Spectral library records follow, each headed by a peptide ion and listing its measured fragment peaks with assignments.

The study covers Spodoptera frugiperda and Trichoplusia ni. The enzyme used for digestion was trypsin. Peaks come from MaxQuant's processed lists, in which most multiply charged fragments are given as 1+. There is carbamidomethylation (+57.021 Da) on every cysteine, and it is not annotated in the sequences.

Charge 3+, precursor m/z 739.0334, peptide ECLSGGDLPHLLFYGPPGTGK
pk 110.072 2133 <Imm-H>; pk 120.081 1130 <Imm-F>;
pk 129.066 9131; pk 129.102 1606 <y_1-18>;
pk 130.086 817 <y_1-17>; pk 136.076 1472 <Imm-Y>;
pk 147.076 3279; pk 147.113 1206 <y_1>;
pk 155.081 925 <int. GP>; pk 166.061 960;
pk 173.092 986 <y_4-17^2+>; pk 173.129 1014 <int. LS-28>;
pk 181.061 1282; pk 183.149 2573;
pk 199.071 1377; pk 201.123 1838 <int. LS>;
pk 204.134 2048 <y_2>; pk 207.124 1147 <int. PH-28>;
pk 212.103 767; pk 230.077 865 <int. GGD>;
pk 235.119 5112 <int. PH>; pk 244.075 4360;
pk 246.127 1572; pk 251.149 1225 <int. HL>;
pk 262.085 1320 <a_2>; pk 266.150 759;
pk 272.069 10000 <b_2-18>; pk 290.080 6318 <b_2>;
pk 294.144 1182; pk 305.181 1693 <y_3>;
pk 312.154 1188; pk 317.109 2634 <int. SGGD>;
pk 348.203 1685 <int. LPH>; pk 357.159 872;
pk 385.153 1514 <b_3-18>; pk 402.199 771;
pk 428.214 858; pk 430.193 1087;
pk 441.246 668 <y_5-18>; pk 459.256 2864 <y_5>;
pk 461.289 973 <int. LPHL>; pk 472.182 738 <b_4-18>;
pk 538.298 1262 <y_6-18>; pk 556.309 6870 <y_6>;
pk 595.319 872 <y_7-18>; pk 608.357 643 <int. PHLLF>;
pk 613.330 5347 <y_7>; pk 664.303 1055;
pk 690.357 745; pk 749.398 1149;
pk 771.417 648 <int. PHLLFY>; pk 776.393 1953 <y_8>;
pk 777.391 2939; pk 828.440 745;
pk 853.363 801; pk 863.459 853 <y_17^2+>;
pk 890.472 1833; pk 923.461 3450 <y_9>;
pk 1036.544 4814 <y_10>; pk 1149.630 2600 <y_11>;
pk 1257.626 1085; pk 1286.689 2529 <y_12>;
pk 1383.741 5210 <y_13>; pk 1812.927 2406 <y_18>
Probability correct: 99%